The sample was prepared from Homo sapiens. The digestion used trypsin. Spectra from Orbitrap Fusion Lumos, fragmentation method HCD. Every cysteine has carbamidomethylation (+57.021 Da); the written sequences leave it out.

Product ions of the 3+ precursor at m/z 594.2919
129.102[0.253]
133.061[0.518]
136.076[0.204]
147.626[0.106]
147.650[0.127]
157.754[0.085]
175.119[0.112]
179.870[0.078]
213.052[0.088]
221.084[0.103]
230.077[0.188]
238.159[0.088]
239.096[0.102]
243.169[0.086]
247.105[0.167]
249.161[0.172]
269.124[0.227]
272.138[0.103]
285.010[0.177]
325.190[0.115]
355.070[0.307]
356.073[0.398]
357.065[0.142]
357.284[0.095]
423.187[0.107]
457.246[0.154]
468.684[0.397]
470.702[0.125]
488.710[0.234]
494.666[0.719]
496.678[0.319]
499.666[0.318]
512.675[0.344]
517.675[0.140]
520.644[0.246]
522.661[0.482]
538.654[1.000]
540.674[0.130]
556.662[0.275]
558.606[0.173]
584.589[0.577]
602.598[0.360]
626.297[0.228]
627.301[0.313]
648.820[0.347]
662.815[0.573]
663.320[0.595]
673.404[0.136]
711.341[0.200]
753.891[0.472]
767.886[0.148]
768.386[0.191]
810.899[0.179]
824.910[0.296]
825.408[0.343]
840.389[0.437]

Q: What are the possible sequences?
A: ERPQDVDQREAPLNN (0.99)

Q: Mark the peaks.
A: 663.320 = b11++ isotope | 662.815 = b11++ | 133.061 = y1 | 840.389 = b7 | 825.408 = b14++ isotope | 627.301 = b10++ | 824.910 = b14++ | 626.297 = b5 | 269.124 = b2-NH3 | 711.341 = b12++ | 768.386 = b13++ isotope | 230.077 = y2-NH3 | 247.105 = y2 | 457.246 = y4 | 767.886 = b13++ | 325.190 = internal PLN

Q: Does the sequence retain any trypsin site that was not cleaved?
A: Missed sites: 1, after R9.

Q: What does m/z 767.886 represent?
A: What appears at m/z 767.886 is b13++, namely the first 13 residues (ERPQDVDQREAPL), charge 2+.